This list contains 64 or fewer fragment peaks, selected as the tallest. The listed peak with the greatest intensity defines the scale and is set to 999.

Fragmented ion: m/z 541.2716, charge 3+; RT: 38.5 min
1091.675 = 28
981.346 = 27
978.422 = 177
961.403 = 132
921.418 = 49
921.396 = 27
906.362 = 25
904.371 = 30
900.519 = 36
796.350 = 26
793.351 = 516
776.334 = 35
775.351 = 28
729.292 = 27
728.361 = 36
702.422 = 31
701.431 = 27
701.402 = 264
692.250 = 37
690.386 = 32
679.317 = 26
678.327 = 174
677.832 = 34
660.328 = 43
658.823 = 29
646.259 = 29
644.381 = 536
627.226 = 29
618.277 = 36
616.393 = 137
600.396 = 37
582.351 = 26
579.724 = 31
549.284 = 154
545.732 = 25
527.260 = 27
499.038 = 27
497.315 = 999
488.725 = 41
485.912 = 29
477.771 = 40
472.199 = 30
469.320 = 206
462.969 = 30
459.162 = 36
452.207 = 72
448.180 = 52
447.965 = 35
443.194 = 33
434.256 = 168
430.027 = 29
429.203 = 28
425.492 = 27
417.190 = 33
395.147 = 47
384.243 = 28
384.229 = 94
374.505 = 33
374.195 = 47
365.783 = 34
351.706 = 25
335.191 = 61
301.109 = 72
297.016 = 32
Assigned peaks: 335.19 (y3+) | 434.26 (y4+) | 549.28 (y5+) | 678.33 (y6+) | 793.35 (y7+) | 921.42 (y8+) | 978.42 (y9+) | 384.23 (b3+) | 497.32 (b4+) | 644.38 (b5+) | 701.40 (b6+) | 775.35 (y7-H2O+) | 776.33 (y7-NH3+) | 904.37 (y8-NH3+) | 452.21 (y8-H2O++) | 961.40 (y9-NH3+) | 469.32 (a4+) | 301.11 (internal GQD) | 448.18 (internal FGQD)
Peptide call: [Carbamidomethyl]-RIGIFGQDEDVTSK
Conf.: 70%
Precursor neutral mass: 1620.793 Da

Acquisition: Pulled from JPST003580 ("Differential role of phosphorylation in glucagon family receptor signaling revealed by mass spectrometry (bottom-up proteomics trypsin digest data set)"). Sample species: Homo sapiens. Sample details: strain: FreeStyle 293-F; material: cells; treatment: vehicle (DMSO); time: 10 min. Cleavage enzyme: trypsin.